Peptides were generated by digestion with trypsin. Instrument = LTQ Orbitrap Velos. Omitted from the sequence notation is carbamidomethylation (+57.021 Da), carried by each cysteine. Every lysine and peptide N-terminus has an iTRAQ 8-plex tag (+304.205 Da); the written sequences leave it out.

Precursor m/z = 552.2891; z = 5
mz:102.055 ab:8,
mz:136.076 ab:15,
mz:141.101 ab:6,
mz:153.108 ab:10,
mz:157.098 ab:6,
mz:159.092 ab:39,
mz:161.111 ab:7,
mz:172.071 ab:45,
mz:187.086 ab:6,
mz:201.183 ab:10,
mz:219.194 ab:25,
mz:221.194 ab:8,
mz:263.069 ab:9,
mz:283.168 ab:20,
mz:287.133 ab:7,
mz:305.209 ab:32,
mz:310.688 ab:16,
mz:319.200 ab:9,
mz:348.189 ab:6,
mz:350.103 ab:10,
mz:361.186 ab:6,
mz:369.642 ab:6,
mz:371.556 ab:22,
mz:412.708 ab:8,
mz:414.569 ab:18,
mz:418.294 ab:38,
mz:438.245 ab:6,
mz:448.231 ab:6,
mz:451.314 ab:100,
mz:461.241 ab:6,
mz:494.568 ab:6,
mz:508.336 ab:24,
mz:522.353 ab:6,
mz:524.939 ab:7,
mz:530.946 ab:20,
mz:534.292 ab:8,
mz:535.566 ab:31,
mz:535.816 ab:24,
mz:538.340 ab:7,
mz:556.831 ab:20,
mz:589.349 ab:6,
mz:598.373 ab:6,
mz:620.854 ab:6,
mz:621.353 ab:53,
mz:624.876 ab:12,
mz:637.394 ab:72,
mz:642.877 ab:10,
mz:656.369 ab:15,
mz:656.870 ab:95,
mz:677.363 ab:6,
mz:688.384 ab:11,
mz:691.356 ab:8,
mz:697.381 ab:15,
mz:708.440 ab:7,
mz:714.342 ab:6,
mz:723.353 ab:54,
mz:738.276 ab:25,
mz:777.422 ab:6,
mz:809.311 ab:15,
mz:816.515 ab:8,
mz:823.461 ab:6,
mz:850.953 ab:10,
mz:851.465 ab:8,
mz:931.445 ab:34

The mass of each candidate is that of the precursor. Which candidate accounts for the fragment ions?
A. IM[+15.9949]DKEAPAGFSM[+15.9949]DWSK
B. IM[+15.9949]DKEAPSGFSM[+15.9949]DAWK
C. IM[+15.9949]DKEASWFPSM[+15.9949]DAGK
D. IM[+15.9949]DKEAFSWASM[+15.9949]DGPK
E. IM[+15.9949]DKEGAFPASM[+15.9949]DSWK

IM[+15.9949]DKEAPSGFSM[+15.9949]DAWK (B).

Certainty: 0.99
Peak labels: 451.314 y1, 637.394 y2, 319.200 y2++, 708.440 y3, 823.461 y4, 723.353 y10++, 418.294 b1, 556.831 b4++, 621.353 b5++, 656.870 b6++, 777.422 b9++, 850.953 b10++, 310.688 y2-NH3++, 691.356 y10-CH4SO++, 714.342 y10-H2O++, 263.069 internal-M[+15.9949]D, 102.055 E immonium, 159.092 W immonium, 305.209 tag ion